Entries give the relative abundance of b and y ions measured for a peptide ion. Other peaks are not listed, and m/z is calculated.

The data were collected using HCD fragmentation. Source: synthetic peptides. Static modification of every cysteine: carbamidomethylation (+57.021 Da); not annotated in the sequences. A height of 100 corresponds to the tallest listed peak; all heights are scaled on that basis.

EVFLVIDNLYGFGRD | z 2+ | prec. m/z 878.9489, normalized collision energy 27
-----
MZ=229.118|INT=29 [b2]
MZ=290.146|INT=3 [y2]
MZ=347.167|INT=23 [y3]
MZ=376.187|INT=61 [b3]
MZ=489.271|INT=52 [b4]
MZ=494.236|INT=10 [y4]
MZ=551.257|INT=41 [y5]
MZ=585.283|INT=1 [y10 2+]
MZ=588.339|INT=30 [b5]
MZ=634.817|INT=2 [y11 2+]
MZ=701.423|INT=5 [b6]
MZ=714.321|INT=35 [y6]
MZ=764.893|INT=4 [y13 2+]
MZ=816.450|INT=2 [b7]
MZ=827.405|INT=9 [y7]
MZ=930.493|INT=3 [b8]
MZ=941.448|INT=25 [y8]
MZ=1043.577|INT=7 [b9]
MZ=1056.474|INT=55 [y9]
MZ=1169.559|INT=100 [y10]
MZ=1206.641|INT=1 [b10]
MZ=1268.627|INT=51 [y11]
MZ=1381.711|INT=15 [y12]
MZ=1528.779|INT=8 [y13]
-----

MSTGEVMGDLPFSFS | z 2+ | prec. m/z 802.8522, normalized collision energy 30
-----
MZ=106.050|INT=5 [y1]
MZ=219.080|INT=5 [b2]
MZ=253.118|INT=63 [y2]
MZ=340.150|INT=8 [y3]
MZ=506.192|INT=15 [b5]
MZ=584.271|INT=100 [y5]
MZ=605.260|INT=26 [b6]
MZ=697.356|INT=14 [y6]
MZ=736.300|INT=13 [b7]
MZ=908.349|INT=34 [b9]
MZ=1000.444|INT=6 [y9]
MZ=1021.433|INT=56 [b10]
MZ=1352.586|INT=5 [b13]
-----

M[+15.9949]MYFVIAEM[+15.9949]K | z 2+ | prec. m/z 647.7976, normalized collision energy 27
-----
MZ=147.113|INT=7 [y1]
MZ=279.083|INT=90 [b2]
MZ=294.148|INT=28 [y2]
MZ=423.191|INT=17 [y3]
MZ=442.146|INT=98 [b3]
MZ=494.228|INT=53 [y4]
MZ=508.760|INT=2 [y8 2+]
MZ=574.280|INT=2 [y9 2+]
MZ=589.215|INT=17 [b4]
MZ=607.312|INT=71 [y5]
MZ=688.283|INT=14 [b5]
MZ=706.380|INT=59 [y6]
MZ=801.367|INT=5 [b6]
MZ=853.449|INT=100 [y7]
MZ=872.404|INT=4 [b7]
MZ=1001.447|INT=3 [b8]
MZ=1016.512|INT=100 [y8]
MZ=1147.553|INT=14 [y9]
-----

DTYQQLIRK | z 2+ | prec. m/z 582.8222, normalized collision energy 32
-----
MZ=147.113|INT=39 [y1]
MZ=217.082|INT=37 [b2]
MZ=303.214|INT=45 [y2]
MZ=380.145|INT=7 [b3]
MZ=393.253|INT=13 [y6 2+]
MZ=416.298|INT=37 [y3]
MZ=474.785|INT=80 [y7 2+]
MZ=508.204|INT=10 [b4]
MZ=525.309|INT=31 [y8 2+]
MZ=529.382|INT=53 [y4]
MZ=636.262|INT=11 [b5]
MZ=657.441|INT=93 [y5]
MZ=749.346|INT=9 [b6]
MZ=785.499|INT=100 [y6]
MZ=948.562|INT=51 [y7]
MZ=1018.532|INT=12 [b8]
-----

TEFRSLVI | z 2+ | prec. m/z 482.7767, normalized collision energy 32
-----
MZ=132.102|INT=55 [y1]
MZ=231.098|INT=23 [b2]
MZ=231.170|INT=16 [y2]
MZ=311.153|INT=4 [b5 2+]
MZ=367.695|INT=4 [b6 2+]
MZ=534.267|INT=10 [b4]
MZ=587.388|INT=6 [y5]
MZ=621.299|INT=26 [b5]
MZ=734.383|INT=100 [b6]
MZ=833.452|INT=69 [b7]
MZ=863.499|INT=12 [y7]
-----

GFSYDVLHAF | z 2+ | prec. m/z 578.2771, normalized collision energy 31
-----
MZ=166.086|INT=11 [y1]
MZ=205.097|INT=92 [b2]
MZ=237.123|INT=11 [y2]
MZ=292.129|INT=39 [b3]
MZ=374.182|INT=96 [y3]
MZ=432.716|INT=4 [y7 2+]
MZ=487.266|INT=36 [y4]
MZ=495.738|INT=3 [b9 2+]
MZ=570.219|INT=3 [b5]
MZ=586.335|INT=29 [y5]
MZ=701.362|INT=85 [y6]
MZ=864.425|INT=49 [y7]
MZ=919.431|INT=2 [b8]
MZ=951.457|INT=100 [y8]
MZ=990.468|INT=2 [b9]
-----

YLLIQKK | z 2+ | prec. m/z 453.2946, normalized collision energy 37
-----
MZ=147.113|INT=24 [y1]
MZ=275.208|INT=86 [y2]
MZ=277.155|INT=62 [b2]
MZ=315.221|INT=5 [y5 2+]
MZ=390.239|INT=10 [b3]
MZ=403.266|INT=48 [y3]
MZ=516.350|INT=67 [y4]
MZ=629.434|INT=100 [y5]
MZ=742.519|INT=33 [y6]
-----

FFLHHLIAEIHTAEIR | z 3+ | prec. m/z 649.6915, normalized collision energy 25
-----
MZ=175.119|INT=17 [y1]
MZ=288.203|INT=86 [y2]
MZ=295.144|INT=38 [b2]
MZ=363.698|INT=62 [y6 2+]
MZ=408.228|INT=12 [b3]
MZ=417.246|INT=5 [y3]
MZ=420.240|INT=46 [y7 2+]
MZ=454.761|INT=9 [b7 2+]
MZ=488.283|INT=25 [y4]
MZ=490.279|INT=13 [b8 2+]
MZ=520.280|INT=21 [y9 2+]
MZ=545.287|INT=29 [b4]
MZ=554.801|INT=47 [b9 2+]
MZ=576.822|INT=15 [y10 2+]
MZ=589.330|INT=100 [y5]
MZ=611.343|INT=18 [b10 2+]
MZ=633.364|INT=28 [y11 2+]
MZ=679.872|INT=43 [b11 2+]
MZ=682.346|INT=25 [b5]
MZ=701.894|INT=92 [y12 2+]
MZ=726.389|INT=62 [y6]
MZ=730.396|INT=13 [b12 2+]
MZ=765.914|INT=5 [b13 2+]
MZ=770.423|INT=58 [y13 2+]
MZ=795.430|INT=19 [b6]
MZ=826.965|INT=40 [y14 2+]
MZ=830.436|INT=63 [b14 2+]
MZ=839.473|INT=9 [y7]
MZ=886.978|INT=6 [b15 2+]
MZ=908.514|INT=16 [b7]
MZ=968.516|INT=9 [y8]
MZ=979.551|INT=10 [b8]
MZ=1039.553|INT=11 [y9]
MZ=1108.594|INT=38 [b9]
MZ=1152.637|INT=10 [y10]
MZ=1221.678|INT=31 [b10]
-----

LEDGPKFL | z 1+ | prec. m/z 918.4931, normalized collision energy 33
-----
MZ=243.134|INT=22 [b2]
MZ=279.170|INT=10 [y2]
MZ=407.265|INT=25 [y3]
MZ=415.182|INT=22 [b4]
MZ=504.318|INT=60 [y4]
MZ=512.235|INT=8 [b5]
MZ=561.340|INT=92 [y5]
MZ=640.330|INT=57 [b6]
MZ=676.366|INT=58 [y6]
MZ=787.398|INT=100 [b7]
MZ=805.409|INT=34 [y7]
-----

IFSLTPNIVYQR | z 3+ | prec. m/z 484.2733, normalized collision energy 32
-----
MZ=175.119|INT=22 [y1]
MZ=233.624|INT=2 [y3 2+]
MZ=261.160|INT=11 [b2]
MZ=283.158|INT=2 [y4 2+]
MZ=303.178|INT=13 [y2]
MZ=348.192|INT=4 [b3]
MZ=445.248|INT=5 [y7 2+]
MZ=466.241|INT=100 [y3]
MZ=565.309|INT=74 [y4]
MZ=659.376|INT=1 [b6]
MZ=678.393|INT=21 [y5]
MZ=773.419|INT=4 [b7]
MZ=792.436|INT=19 [y6]
MZ=889.489|INT=7 [y7]
-----

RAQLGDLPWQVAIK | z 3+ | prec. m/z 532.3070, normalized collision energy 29
-----
MZ=147.113|INT=5 [y1]
MZ=235.148|INT=1 [b4 2+]
MZ=260.197|INT=2 [y2]
MZ=263.658|INT=2 [b5 2+]
MZ=321.172|INT=2 [b6 2+]
MZ=331.234|INT=3 [y3]
MZ=356.204|INT=8 [b3]
MZ=421.250|INT=58 [y7 2+]
MZ=430.302|INT=5 [y4]
MZ=469.288|INT=5 [b4]
MZ=477.792|INT=2 [y8 2+]
MZ=526.310|INT=4 [b5]
MZ=558.361|INT=9 [y5]
MZ=583.309|INT=3 [b10 2+]
MZ=632.844|INT=1 [b11 2+]
MZ=641.337|INT=100 [b6]
MZ=744.440|INT=18 [y6]
MZ=754.421|INT=38 [b7]
MZ=841.493|INT=45 [y7]
-----

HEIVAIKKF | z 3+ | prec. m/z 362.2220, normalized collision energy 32
-----
MZ=166.086|INT=13 [y1]
MZ=267.109|INT=98 [b2]
MZ=268.184|INT=4 [y4 2+]
MZ=294.181|INT=47 [y2]
MZ=303.702|INT=3 [y5 2+]
MZ=380.193|INT=100 [b3]
MZ=422.276|INT=29 [y3]
MZ=479.261|INT=37 [b4]
MZ=535.360|INT=7 [y4]
MZ=550.298|INT=21 [b5]
MZ=606.397|INT=9 [y5]
MZ=705.466|INT=2 [y6]
-----

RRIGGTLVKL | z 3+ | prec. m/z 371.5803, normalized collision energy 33
-----
MZ=132.102|INT=27 [y1]
MZ=157.108|INT=3 [b2 2+]
MZ=260.197|INT=16 [y2]
MZ=270.672|INT=2 [b5 2+]
MZ=313.210|INT=1 [b2]
MZ=321.196|INT=63 [b6 2+]
MZ=359.265|INT=1 [y3]
MZ=377.738|INT=100 [b7 2+]
MZ=427.272|INT=39 [b8 2+]
MZ=483.315|INT=2 [b4]
MZ=491.319|INT=23 [b9 2+]
MZ=641.384|INT=7 [b6]
MZ=754.468|INT=29 [b7]
MZ=853.537|INT=4 [b8]
-----

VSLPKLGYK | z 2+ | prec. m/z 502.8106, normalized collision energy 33
-----
MZ=147.113|INT=10 [y1]
MZ=187.108|INT=18 [b2]
MZ=310.176|INT=2 [y2]
MZ=353.218|INT=23 [y6 2+]
MZ=367.198|INT=9 [y3]
MZ=409.760|INT=11 [y7 2+]
MZ=453.276|INT=8 [y8 2+]
MZ=480.282|INT=16 [y4]
MZ=608.377|INT=8 [y5]
MZ=705.429|INT=100 [y6]
MZ=818.513|INT=16 [y7]
MZ=905.545|INT=27 [y8]
-----